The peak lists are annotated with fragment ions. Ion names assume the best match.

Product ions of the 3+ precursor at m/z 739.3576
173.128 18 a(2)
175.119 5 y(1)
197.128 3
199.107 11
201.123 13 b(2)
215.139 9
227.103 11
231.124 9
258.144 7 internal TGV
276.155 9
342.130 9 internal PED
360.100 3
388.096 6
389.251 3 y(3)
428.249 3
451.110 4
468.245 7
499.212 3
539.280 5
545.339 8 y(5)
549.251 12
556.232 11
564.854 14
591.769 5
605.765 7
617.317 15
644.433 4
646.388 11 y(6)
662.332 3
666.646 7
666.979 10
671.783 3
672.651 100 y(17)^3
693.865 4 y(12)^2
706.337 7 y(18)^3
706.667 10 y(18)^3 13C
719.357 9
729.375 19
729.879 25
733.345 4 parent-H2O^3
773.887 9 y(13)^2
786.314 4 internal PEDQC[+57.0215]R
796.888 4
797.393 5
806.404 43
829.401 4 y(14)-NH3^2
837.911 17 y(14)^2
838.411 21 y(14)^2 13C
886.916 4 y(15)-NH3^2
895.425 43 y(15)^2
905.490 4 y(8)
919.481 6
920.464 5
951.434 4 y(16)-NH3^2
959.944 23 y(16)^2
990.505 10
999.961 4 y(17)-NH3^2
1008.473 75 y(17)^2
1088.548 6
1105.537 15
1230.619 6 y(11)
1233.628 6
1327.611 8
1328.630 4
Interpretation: VTPEDQC[+57.0215]RPNNVC[+57.0215]TGVLTR
Confidence: very high, 99%
Close rivals: n/a
Modifications: carbamidomethylation on C7 and carbamidomethylation on C13
Calculated mass: 2215.0474 Da
Precursor error: +1.6 ppm
Source protein: Azurocidin (AZU1, P20160)
Protein positions: 174-192
Species: Homo sapiens
Neutral mass: 2215.051 Da
Order taken from the database: P9-N11, V12-C13, G15-V16, L17-T18

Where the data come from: The material is from Homo sapiens. Sample conditions: material: peripheral blood mononuclear cell nuclear extract; treatment: none (nuclear proteome); extract: nuclear extract, FASP digest; method: label-free, UPS2 spike-in. Fragmentation: HCD.